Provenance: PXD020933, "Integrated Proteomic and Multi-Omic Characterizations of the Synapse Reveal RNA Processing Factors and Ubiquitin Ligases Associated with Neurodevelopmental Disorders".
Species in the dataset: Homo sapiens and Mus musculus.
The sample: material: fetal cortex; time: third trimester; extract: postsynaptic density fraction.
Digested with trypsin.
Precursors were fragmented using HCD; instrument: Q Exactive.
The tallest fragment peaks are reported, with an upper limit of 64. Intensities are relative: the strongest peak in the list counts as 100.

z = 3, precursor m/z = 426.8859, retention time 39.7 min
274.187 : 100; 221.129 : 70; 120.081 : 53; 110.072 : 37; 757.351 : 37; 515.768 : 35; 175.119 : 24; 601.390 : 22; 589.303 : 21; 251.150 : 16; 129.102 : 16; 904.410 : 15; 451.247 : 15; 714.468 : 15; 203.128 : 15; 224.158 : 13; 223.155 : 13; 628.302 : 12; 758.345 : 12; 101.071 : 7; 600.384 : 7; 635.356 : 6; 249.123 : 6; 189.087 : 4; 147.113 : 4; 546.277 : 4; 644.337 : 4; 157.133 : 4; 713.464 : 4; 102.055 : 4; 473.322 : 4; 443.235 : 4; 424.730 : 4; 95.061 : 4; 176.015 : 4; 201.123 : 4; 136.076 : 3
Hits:
  TFEQRVEDVR (confident)
Mods: none | Calculated monoisotopic mass: 1277.6364 Da | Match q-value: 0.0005
Assignments:
ion	m/z
imm Q	101.071
imm E	102.055
imm F	120.081
y1	175.119
a2	221.129
b2	249.123
y2	274.187
y7++	451.247
y8++	515.768
y9++	589.303